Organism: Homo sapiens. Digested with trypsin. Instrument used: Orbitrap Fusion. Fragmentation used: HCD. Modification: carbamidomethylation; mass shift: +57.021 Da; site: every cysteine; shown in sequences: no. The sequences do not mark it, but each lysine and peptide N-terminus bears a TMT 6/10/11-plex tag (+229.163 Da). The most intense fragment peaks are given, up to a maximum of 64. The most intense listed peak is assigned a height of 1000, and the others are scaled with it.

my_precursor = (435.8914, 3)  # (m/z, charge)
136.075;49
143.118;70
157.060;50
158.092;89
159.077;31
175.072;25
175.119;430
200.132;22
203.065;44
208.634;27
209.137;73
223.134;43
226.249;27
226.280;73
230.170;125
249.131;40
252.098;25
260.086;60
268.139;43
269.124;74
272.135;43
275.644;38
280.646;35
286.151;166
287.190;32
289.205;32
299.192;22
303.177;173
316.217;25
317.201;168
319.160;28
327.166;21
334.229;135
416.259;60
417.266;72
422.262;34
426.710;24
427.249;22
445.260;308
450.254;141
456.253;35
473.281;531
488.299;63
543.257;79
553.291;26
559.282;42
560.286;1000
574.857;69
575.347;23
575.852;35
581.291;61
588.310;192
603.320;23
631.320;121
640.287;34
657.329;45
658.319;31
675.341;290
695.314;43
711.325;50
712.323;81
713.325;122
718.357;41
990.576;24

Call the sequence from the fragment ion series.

Since the precursor at m/z 435.8914 has charge 3+, its neutral mass is 1304.652 Da.

y series, read from the C-terminus, beginning at water plus a proton (19.018):
y1 175.119: +156.101 = R
y2 303.177: +128.058 = Q
y3 416.259: +113.082 = L/I
y4 473.281: +57.022 = G
y5 588.310: +115.029 = D
y6 675.341: +87.031 = S
Whole peptide (MH+) minus the last y ion: 630.32 = residues left unassigned

b series | from N-terminus | start H+ (1.007):
b1 317.201: +316.194 = S with the terminal +229.16
b2 445.260: +128.059 = Q
b3 560.286: +115.026 = D
b4 631.320: +71.034 = A
b5 718.357: +87.037 = S

So the match is SQDASDGLQR, and its mass works out to 1304.652 Da. These steps cannot tell L from I.

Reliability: 0.99
Annotated peaks:
y1-17 158.092
int AS 159.077
int SD-28 175.072
y1 175.119
int SD 203.065
y3^2 208.634
whole tag 230.170
int SDG 260.086
y2-17 286.151
a1 289.205
y2 303.177
b1 317.201
y3 416.259
a2 417.266
b2-18 427.249
b2 445.260
y4-17 456.253
y4 473.281
b3-17 543.257
b3 560.286
y5 588.310
b4 631.320
y6-18 657.329
y6-17 658.319
y6 675.341
b5 718.357